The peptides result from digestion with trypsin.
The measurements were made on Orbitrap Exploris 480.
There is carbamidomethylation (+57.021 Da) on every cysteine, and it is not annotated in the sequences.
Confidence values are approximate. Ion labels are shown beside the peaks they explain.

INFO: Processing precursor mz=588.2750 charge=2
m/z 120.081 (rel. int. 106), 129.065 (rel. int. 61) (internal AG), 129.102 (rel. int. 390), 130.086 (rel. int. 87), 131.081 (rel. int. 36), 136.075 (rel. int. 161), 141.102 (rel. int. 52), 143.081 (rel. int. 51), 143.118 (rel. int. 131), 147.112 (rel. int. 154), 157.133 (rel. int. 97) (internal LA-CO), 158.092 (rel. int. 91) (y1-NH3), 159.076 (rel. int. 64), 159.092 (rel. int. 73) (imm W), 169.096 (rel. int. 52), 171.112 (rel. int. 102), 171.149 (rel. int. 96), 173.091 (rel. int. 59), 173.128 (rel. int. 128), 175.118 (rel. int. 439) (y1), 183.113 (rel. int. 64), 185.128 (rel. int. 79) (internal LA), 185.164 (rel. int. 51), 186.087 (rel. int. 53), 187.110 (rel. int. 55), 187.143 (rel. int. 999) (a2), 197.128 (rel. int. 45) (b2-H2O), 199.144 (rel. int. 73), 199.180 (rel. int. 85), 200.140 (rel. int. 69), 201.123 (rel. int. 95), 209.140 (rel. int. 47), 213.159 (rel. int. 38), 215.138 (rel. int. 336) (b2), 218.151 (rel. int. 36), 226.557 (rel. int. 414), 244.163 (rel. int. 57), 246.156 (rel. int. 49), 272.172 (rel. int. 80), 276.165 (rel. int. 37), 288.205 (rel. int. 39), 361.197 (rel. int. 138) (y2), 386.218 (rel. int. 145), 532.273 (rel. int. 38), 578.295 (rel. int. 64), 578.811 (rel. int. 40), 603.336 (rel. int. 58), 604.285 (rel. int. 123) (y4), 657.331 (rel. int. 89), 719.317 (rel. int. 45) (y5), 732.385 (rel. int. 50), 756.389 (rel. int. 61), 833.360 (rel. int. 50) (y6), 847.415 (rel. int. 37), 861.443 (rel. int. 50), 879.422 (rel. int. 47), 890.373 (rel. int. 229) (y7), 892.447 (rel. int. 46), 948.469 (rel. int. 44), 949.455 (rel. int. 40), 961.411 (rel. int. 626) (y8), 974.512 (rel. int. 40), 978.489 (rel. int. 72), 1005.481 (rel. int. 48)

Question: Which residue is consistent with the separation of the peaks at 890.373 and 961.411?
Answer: The spacing comes out at 71.038. That corresponds to alanine (A), residue mass 71.037.

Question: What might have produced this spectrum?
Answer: TLAGNDNEWR
ID confidence: near certain, 99%